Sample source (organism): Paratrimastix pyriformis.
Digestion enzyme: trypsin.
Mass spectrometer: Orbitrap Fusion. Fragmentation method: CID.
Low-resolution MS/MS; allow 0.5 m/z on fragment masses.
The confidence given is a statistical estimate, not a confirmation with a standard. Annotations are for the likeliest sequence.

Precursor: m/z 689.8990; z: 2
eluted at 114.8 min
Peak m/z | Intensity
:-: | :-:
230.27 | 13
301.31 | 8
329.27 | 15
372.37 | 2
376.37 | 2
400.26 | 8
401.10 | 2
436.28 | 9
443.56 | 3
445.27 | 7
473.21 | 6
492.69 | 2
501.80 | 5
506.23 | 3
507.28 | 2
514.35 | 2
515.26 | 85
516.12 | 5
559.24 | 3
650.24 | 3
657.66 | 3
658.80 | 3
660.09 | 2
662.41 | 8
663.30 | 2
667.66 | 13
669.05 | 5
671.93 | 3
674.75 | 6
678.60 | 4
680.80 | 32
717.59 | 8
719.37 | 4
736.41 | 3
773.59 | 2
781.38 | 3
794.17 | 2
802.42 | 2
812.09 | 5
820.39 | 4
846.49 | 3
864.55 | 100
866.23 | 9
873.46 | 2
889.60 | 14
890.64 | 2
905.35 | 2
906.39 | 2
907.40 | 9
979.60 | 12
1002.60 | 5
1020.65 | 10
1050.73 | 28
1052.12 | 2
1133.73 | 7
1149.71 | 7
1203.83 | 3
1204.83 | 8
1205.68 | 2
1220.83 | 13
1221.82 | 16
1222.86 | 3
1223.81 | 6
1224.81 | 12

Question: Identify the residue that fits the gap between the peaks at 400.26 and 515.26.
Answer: The separation is 115.00, consistent with aspartate (D) at residue mass 115.03.

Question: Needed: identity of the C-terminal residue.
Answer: Arginine, i.e. R.

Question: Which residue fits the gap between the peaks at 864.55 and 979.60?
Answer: Spacing 115.05 -> aspartate (D), residue mass 115.03.

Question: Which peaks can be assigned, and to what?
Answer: 717.59: y(7); 864.55: y(8) +F; 979.60: y(9) +D; 1050.73: y(10) +A; 329.27: b(1) +[+229.1629]-V; 400.26: b(2) +A; 515.26: b(3) +D; 662.41: b(4) +F; 719.37: b(5) +G; 820.39: b(6) +T; 907.40: b(7) +S; 1020.65: b(8) +L; 1133.73: b(9) +L; 1204.83: b(10) +A; 846.49: y(8)-H2O; 802.42: b(6)-H2O; 889.60: b(7)-H2O; 1002.60: b(8)-H2O; 301.31: a(1); 372.37: a(2); 680.80: prec-H2O^2; 401.10: b(2) M+1; 516.12: b(3) M+1; 663.30: b(4) M+1; 890.64: b(7)-H2O M+1; 1205.68: b(10) M+1

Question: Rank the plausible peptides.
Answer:
#1 [+229.1629]-VADFGTSLLAR | very strong, 99%